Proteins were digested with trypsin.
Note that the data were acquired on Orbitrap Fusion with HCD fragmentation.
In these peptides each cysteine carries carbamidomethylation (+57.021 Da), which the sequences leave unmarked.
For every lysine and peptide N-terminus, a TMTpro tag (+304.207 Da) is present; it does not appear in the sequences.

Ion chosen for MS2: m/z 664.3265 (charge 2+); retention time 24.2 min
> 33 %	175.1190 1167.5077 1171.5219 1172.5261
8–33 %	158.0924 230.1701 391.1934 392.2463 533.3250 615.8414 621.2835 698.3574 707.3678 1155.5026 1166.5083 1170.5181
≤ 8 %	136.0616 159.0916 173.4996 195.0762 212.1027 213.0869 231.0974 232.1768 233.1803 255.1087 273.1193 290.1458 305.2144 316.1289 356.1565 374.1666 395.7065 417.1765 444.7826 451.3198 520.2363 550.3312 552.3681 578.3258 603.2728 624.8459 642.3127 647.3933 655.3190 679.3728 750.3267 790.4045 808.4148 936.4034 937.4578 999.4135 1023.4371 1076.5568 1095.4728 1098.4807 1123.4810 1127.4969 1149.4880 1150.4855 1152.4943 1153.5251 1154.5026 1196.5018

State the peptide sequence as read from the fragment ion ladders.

Given a precursor m/z of 664.3265 and a charge of 2+, the neutral mass equals 1326.638 Da.

y-ion ladder, read starting at the C-terminus, from H2O plus a proton (19.018):
y1 175.1190: +156.1012 = R
y2 290.1458: +115.0268 = D
y3 391.1934: +101.0476 = T
y4 520.2363: +129.0429 = E
y5 621.2835: +101.0472 = T
y6 750.3267: +129.0432 = E
y7 936.4034: +186.0767 = W
Subtract the last y ion from the whole peptide (MH+): 391.24 = S with the terminal +304.21

Here is the b series, read from the N-terminus and starting from a proton (1.007):
b1 392.2463: +391.2390 = S with the terminal +304.21
b2 578.3258: +186.0795 = W
b3 707.3678: +129.0420 = E
b4 808.4148: +101.0470 = T
b5 937.4578: +129.0430 = E
b7 1153.5251: +216.0673 = tentatively D + T, or E + S, order unknown
Subtract the last b ion from the whole peptide (MH+, less water): 156.11 = R

The peptide assignment is SWETETDR, for which the calculated mass is 1326.638 Da.

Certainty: very high, 99%
Ion assignments:
  158.0924 y1-NH3
  159.0916 imm. W
  175.1190 y1
  213.0869 internal ET-H2O
  231.0974 internal ET
  273.1193 y2-NH3
  290.1458 y2
  305.2144 intact tag
  316.1289 internal WE
  374.1666 y3-NH3
  391.1934 y3
  392.2463 b1
  417.1765 internal WET
  520.2363 y4
  550.3312 a2
  578.3258 b2
  603.2728 y5-H2O
  621.2835 y5
  655.3190 parent-H2O++
  679.3728 a3
  707.3678 b3
  750.3267 y6
  790.4045 b4-H2O
  808.4148 b4
  936.4034 y7
  937.4578 b5
  1153.5251 b7